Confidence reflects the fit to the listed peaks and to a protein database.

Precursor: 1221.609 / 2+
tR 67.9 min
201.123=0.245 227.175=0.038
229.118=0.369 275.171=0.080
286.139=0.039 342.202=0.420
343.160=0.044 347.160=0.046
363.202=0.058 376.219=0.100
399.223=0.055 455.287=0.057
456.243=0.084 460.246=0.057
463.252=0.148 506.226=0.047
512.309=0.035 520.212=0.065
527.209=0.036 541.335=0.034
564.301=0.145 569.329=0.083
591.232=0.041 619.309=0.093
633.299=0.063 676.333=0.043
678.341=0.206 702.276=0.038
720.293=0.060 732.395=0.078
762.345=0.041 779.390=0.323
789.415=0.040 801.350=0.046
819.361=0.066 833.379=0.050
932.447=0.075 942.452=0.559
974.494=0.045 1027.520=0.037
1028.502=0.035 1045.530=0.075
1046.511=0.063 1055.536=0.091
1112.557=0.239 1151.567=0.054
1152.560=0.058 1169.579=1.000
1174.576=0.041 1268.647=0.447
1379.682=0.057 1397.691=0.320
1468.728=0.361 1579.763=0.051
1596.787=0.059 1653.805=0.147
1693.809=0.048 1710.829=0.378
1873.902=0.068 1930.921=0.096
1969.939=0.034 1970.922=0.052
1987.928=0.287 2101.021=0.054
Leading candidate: DLIIGGYGGQAEVGGIYTNTSTGAK
Certainty: 0.99
Matched intensity: 86% | Backbone bonds with an ion: 21 of 24 | Protein match: Putative lipoprotein (PBR_1848, D8DUU5) | Position in protein: 123-147 | Protein's organism: Segatella baroniae | Order taken from the database: D1-L2, G23-K25
Marked peaks:
201.123=0.245[a2] 227.175=0.038[int(LI)]
229.118=0.369[b2] 275.171=0.080[y3]
286.139=0.039[int(EVG)] 342.202=0.420[b3]
343.160=0.044[int(EVGG)] 347.160=0.046[unknown]
363.202=0.058[unknown] 376.219=0.100[y4]
399.223=0.055[unknown] 455.287=0.057[b4]
456.243=0.084[unknown] 460.246=0.057[unknown]
463.252=0.148[y5] 506.226=0.047[unknown]
512.309=0.035[b5] 520.212=0.065[unknown]
527.209=0.036[unknown] 541.335=0.034[a6]
564.301=0.145[y6] 569.329=0.083[b6]
591.232=0.041[unknown] 619.309=0.093[unknown]
633.299=0.063[unknown] 676.333=0.043[unknown]
678.341=0.206[y7] 702.276=0.038[unknown]
720.293=0.060[unknown] 732.395=0.078[b7]
762.345=0.041[unknown] 779.390=0.323[y8]
789.415=0.040[b8] 801.350=0.046[unknown]
819.361=0.066[unknown] 833.379=0.050[unknown]
932.447=0.075[unknown] 942.452=0.559[y9]
974.494=0.045[b10] 1027.520=0.037[b11-H2O]
1028.502=0.035[b11-NH3] 1045.530=0.075[b11]
1046.511=0.063[unknown] 1055.536=0.091[y10]
1112.557=0.239[y11] 1151.567=0.054[y12-H2O]
1152.560=0.058[y12-NH3] 1169.579=1.000[y12]
1174.576=0.041[b12] 1268.647=0.447[y13]
1379.682=0.057[y14-H2O] 1397.691=0.320[y14]
1468.728=0.361[y15] 1579.763=0.051[y16-NH3]
1596.787=0.059[y16] 1653.805=0.147[y17]
1693.809=0.048[y18-NH3] 1710.829=0.378[y18]
1873.902=0.068[y19] 1930.921=0.096[y20]
1969.939=0.034[y21-H2O] 1970.922=0.052[y21-NH3]
1987.928=0.287[y21] 2101.021=0.054[y22]

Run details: The sample analysed here came from Segatella baroniae B14. The sample: strain: B14; material: cells; medium: M2-B. Cleavage enzyme: trypsin. The spectra come from Q Exactive HF, and fragmentation was by HCD.